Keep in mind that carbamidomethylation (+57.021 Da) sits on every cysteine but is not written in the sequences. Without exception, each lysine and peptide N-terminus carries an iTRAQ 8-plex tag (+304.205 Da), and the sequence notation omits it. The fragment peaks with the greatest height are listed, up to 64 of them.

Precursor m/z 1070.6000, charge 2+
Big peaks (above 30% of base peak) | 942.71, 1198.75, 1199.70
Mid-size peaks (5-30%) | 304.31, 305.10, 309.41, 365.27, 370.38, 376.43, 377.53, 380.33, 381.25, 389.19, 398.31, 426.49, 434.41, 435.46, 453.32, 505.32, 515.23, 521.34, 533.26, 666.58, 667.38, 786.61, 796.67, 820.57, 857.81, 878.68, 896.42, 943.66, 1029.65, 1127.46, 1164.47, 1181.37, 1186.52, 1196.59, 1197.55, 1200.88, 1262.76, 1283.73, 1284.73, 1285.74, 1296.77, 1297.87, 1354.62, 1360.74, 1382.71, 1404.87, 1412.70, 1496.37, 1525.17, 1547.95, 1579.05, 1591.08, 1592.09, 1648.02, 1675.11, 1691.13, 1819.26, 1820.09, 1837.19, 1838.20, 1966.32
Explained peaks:
* 304.31 = y2 +ER
* 942.71 = y8
* 1283.73 = y11 +PED
* 434.41 = b1 +E
* 786.61 = b4 +VPR
* 857.81 = b5 +A
* 1198.75 = b8 +PED
* 1297.87 = b9 +V
* 1837.19 = b14
* 1966.32 = b15 +E
* 1691.13 = b13-NH3
* 1819.26 = b14-H2O
* 505.32 = a2
* 943.66 = y8+i
* 1199.70 = b8+i
* 1284.73 = y11+i
* 1838.20 = b14+i
Possible peptides:
#1 EVPRAPEDVILALEER - 99%
Calculated monoisotopic mass: 2139.1842 Da
Precursor mass error: +0.6 ppm
Share of listed intensity explained: 47%
Cleavages seen: 7 of 15
From protein: U6 small nuclear RNA (adenine-(43)-N(6))-methyltransferase (Mettl16, D3Z9M1)
Measured neutral mass: 2139.185 Da
Order not fixed by the main ion series: V2-R4, P6-D8, I10-E14

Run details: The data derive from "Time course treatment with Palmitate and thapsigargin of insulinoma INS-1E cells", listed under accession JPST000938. Sampled organism(s): Rattus rattus. The sample: material: INS-1E insulinoma cells; strain: INS-1E. Digestion: trypsin. Peptides were fragmented with CID and the spectra were recorded on LTQ Orbitrap Velos. Low-resolution MS/MS; allow 0.5 m/z on fragment masses.